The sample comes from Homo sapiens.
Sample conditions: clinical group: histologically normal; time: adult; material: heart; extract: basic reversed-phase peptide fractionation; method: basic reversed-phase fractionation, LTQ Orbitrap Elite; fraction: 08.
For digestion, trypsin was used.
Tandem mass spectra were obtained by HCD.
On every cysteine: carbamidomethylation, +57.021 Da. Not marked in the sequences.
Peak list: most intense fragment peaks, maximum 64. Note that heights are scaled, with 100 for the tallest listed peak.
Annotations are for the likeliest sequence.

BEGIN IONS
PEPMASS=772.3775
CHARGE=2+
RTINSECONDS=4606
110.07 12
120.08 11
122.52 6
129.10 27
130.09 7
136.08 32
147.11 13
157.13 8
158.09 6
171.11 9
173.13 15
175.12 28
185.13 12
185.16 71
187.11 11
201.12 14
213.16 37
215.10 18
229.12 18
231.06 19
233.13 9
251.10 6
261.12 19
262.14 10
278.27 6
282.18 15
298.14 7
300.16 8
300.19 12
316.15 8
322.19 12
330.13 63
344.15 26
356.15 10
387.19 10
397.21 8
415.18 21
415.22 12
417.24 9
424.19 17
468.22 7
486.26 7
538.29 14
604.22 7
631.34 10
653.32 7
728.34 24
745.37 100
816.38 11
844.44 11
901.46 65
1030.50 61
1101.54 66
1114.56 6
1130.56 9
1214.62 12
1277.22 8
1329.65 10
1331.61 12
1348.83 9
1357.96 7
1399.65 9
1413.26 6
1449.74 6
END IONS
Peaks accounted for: 120.08 (imm F) | 136.08 (imm Y) | 157.13 (internal-LA-CO) | 158.09 (y1-NH3) | 175.12 (y1) | 185.13 (internal-LA) | 187.11 (a2) | 201.12 (internal-DL-CO) | 215.10 (b2) | 229.12 (internal-DL) | 231.06 (internal-N(deam)D) | 233.13 (internal-PY-CO) | 261.12 (internal-PY) | 300.16 (internal-DLA) | 322.19 (y2) | 330.13 (b3) | 344.15 (internal-N(deam)DL) | 415.18 (internal-N(deam)DLA) | 424.19 (internal-PYY) | 468.22 (y3-NH3) | 728.34 (y5-NH3) | 745.37 (y5) | 844.44 (y6) | 901.46 (y7) | 1030.50 (y8) | 1101.54 (y9) | 1214.62 (y10) | 1329.65 (y11)
Interpretation: VN(deam)DLAEGVPYYFR
Probability correct: 99%
Competing matches: nothing close
Modifications: deamidation on N2; Theoretical neutral mass: 1542.7355 Da; Precursor mass error: +3.2 ppm; Share of listed intensity explained: 62%; Source protein: Titin (TTN, Q8WZ42); Organism: Homo sapiens; Neutral mass: 1542.740 Da; Order not shown by the fragments: V1-N2, P9-Y11